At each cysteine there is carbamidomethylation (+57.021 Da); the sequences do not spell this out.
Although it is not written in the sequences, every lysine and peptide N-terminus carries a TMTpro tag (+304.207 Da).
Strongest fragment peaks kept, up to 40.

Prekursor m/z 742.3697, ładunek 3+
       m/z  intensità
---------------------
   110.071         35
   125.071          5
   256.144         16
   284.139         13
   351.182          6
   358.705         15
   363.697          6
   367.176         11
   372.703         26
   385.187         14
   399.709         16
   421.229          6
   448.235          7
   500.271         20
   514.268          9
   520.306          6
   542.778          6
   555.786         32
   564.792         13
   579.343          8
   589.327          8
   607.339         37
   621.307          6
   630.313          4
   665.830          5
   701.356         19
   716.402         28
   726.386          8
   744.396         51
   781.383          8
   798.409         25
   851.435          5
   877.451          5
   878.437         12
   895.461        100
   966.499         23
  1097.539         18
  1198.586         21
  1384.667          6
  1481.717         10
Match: GTGSHPWTMAPPPGSTPSR
Posterior probability: 90%
Alternative assignments: none
Mods: only the fixed ones; Calculated mass: 2224.1020 Da; Precursor error: -6.6 ppm; Intensity explained: 92%; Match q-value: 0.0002; Species: Homo sapiens; Order taken from the database: G1-G3, P13-R19
Labelled peaks: 110.071 (imm H); 256.144 (int PW-CO); 284.139 (int PW); 351.182 (y7(2+)); 363.697 (b5-H2O(2+)); 367.176 (int PWT-H2O); 372.703 (b5(2+)); 385.187 (int PWT); 399.709 (y8(2+)); 421.229 (b6(2+)); 448.235 (y9(2+)); 514.268 (b7(2+)); 520.306 (b3); 555.786 (b8-H2O(2+)); 564.792 (b8(2+)); 579.343 (a4); 589.327 (b4-H2O); 607.339 (b4); 621.307 (b9-H2O(2+)); 630.313 (b9(2+)); 665.830 (b10(2+)); 701.356 (y7); 716.402 (a5); 726.386 (b5-H2O); 744.396 (b5); 781.383 (y8-NH3); 798.409 (y8); 877.451 (y9-H2O); 878.437 (y9-NH3); 895.461 (y9); 966.499 (y10); 1097.539 (y11); 1198.586 (y12); 1384.667 (y13); 1481.717 (y14)

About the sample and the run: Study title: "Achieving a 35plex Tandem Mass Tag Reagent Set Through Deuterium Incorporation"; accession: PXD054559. Species of origin: Homo sapiens. The protease used was trypsin. The technique used to fragment the peptides was HCD.